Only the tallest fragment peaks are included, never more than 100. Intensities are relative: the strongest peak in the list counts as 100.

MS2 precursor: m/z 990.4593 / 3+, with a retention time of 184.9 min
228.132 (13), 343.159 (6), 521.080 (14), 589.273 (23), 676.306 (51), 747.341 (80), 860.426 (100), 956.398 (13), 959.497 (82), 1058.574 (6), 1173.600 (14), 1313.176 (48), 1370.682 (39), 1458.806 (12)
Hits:
- VGM(ox)DDLAAEMKGGDLNYDVVIASPDAMR | 45%
- VGMDDLAAEM(ox)KGGDLNYDVVIASPDAMR | 45%
Too few site-determining ions to place the modification firmly.
Taxon: Pseudomonas putida; Observed mass: 2968.356 Da
Peak identities (top candidate): 860.426 y8; 959.497 y9; 747.341 y7; 676.306 y6; 589.273 y5; 1173.600 y11; 956.398 b18++; 228.132 int LN; 1058.574 y10; 343.159 int DLN

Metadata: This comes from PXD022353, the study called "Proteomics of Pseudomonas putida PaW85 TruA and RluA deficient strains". The sample was taken from Pseudomonas putida KT2440. Conditions of this sample: strain: PaW85 (KT2440 isogenic); material: whole cells; genotype: wild type; medium: M9 glucose + casamino acids; time: mid-log phase. Protease: trypsin. Analysis was carried out on LTQ Orbitrap XL.